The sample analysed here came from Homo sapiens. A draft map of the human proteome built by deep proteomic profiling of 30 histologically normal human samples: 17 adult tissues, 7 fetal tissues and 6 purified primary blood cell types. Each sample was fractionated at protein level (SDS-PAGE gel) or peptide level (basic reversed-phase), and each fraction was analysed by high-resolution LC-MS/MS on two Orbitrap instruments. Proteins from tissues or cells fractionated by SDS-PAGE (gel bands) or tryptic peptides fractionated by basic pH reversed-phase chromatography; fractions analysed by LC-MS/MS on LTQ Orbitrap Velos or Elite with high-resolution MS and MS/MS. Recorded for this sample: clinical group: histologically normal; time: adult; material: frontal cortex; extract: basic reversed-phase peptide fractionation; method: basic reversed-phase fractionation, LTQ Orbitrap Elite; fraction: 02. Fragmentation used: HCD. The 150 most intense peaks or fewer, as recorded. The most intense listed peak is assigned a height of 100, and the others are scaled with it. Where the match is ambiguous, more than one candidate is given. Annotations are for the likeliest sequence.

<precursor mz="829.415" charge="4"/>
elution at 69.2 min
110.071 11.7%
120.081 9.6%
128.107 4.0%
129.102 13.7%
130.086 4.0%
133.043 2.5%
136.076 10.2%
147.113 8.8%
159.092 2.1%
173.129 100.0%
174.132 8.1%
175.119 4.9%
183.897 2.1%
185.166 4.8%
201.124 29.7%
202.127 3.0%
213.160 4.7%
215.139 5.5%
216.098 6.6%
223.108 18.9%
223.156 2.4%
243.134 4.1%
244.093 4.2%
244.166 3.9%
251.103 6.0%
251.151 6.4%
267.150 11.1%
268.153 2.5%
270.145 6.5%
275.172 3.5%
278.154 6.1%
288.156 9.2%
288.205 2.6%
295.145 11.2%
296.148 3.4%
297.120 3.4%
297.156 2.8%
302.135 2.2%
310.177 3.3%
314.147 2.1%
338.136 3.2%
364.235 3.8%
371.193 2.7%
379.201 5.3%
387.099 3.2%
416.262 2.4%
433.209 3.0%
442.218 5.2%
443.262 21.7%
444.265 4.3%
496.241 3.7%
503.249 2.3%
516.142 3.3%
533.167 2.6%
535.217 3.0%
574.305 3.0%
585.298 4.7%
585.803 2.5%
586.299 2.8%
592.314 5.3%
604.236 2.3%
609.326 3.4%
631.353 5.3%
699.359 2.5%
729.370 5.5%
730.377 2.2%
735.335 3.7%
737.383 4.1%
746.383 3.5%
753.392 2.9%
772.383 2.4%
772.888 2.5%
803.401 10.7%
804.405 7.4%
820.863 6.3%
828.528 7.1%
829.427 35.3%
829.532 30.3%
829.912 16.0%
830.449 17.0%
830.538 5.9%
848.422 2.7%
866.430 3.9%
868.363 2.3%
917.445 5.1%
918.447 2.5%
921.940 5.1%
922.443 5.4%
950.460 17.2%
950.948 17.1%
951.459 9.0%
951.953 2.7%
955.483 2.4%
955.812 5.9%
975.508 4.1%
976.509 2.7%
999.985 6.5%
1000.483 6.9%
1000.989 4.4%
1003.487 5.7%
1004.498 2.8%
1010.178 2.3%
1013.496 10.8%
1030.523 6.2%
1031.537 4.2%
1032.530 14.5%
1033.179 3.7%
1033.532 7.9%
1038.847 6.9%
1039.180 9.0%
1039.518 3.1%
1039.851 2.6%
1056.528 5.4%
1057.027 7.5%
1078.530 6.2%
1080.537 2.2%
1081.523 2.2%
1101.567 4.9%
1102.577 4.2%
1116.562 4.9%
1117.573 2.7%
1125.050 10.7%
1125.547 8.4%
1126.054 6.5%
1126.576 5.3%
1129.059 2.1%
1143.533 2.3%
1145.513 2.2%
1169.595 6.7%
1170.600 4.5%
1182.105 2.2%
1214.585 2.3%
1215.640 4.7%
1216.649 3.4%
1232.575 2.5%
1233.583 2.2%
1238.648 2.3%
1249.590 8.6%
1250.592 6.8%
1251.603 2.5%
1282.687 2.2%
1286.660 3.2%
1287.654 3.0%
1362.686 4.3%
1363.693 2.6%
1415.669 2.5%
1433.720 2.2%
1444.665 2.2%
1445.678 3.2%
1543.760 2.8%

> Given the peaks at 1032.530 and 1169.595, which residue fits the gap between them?
The separation is 137.065, consistent with histidine (H) at residue mass 137.059.

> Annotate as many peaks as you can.
y1 +K 147.113, y2 +M 278.154, y3 +T 379.201, y6 +GGV 592.314, y7 +H 729.370, y9 +FV 975.508, y10 +G 1032.530, y11 +H 1169.595, y11(2+) 585.298, y12 +L 1282.687, y14 +C[+57.0215]T 1543.760, y14(2+) 772.383, y17(2+) +PSD 921.940, y18(2+) +G 950.460, y19(2+) +V 999.985, y20(2+) +L 1056.528, y21(2+) +H 1125.050, y27(3+) 955.483, y29(3+) +SY 1038.847, b2 +TV 201.124, b3 +S 288.156, y1-H2O 129.102, y1-NH3 130.086, y6-H2O 574.305, b3-H2O 270.145, b4-H2O 433.209, b7-H2O 735.335, a2 173.129, internal LV-CO 185.166, internal LV 213.160, internal TL 215.139, internal SQ 216.098, internal SY-CO 223.108, internal IH-CO 223.156, internal SY 251.103, internal IH 251.151, internal SYS 338.136, internal LIH 364.235, H immonium 110.071, F immonium 120.081, C(cam) immonium 133.043, Y immonium 136.076, a2+i 174.132, b2+i 202.127, y11(2+)+i 585.803, y11(2+)+2i 586.299, y7+i 730.377, y14(2+)+i 772.888, y17(2+)+i 922.443, y27(3+)+i 955.812, y9+i 976.509, y19(2+)+i 1000.483, y19(2+)+2i 1000.989, y10+i 1033.532, y29(3+)+i 1039.180, y29(3+)+2i 1039.518, y29(3+)+3i 1039.851, y20(2+)+i 1057.027, y21(2+)+i 1125.547, y21(2+)+2i 1126.054, y11+i 1170.600

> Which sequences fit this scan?
TVSYSQSSLIHLVGPSDC[+57.0215]TLHGFVHGGVTMK - secure

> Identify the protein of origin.
Cytosolic acyl coenzyme A thioester hydrolase (ACOT7, O00154), residues 222 to 252.